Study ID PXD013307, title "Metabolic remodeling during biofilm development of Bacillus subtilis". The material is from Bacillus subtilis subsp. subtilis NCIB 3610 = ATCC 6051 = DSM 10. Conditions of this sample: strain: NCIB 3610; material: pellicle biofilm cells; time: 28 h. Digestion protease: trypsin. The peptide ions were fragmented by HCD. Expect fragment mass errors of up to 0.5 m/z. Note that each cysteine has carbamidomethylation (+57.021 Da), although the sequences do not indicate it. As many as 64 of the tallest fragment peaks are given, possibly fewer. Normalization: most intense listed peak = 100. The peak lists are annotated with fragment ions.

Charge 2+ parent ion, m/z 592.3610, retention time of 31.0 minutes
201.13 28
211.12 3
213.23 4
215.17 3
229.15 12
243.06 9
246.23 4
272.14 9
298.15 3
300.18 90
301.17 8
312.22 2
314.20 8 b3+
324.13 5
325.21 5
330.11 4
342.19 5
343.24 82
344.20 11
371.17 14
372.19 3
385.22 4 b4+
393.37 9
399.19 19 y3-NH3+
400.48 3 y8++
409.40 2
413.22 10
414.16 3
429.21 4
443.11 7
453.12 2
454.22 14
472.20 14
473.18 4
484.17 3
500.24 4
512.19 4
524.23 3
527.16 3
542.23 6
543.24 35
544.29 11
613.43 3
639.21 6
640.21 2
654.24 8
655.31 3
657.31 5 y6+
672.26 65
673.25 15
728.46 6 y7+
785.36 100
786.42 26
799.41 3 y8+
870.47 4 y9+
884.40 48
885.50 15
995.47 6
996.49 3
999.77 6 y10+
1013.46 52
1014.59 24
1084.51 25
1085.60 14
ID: AIEAAAIAGIKR
Match confidence: fairly high
Alternative assignments: none in contention
Calculated mass: 1182.7085 Da
Precursor mass error: -0.9 ppm
Intensity explained: 6%
Bonds covered: 5 of 11
Source protein: Uncharacterized sugar epimerase YhfK (yhfK, O07609)
Protein positions: 96-107
Organism: Bacillus subtilis
Order not shown by the fragments: A1-I2, I7-R12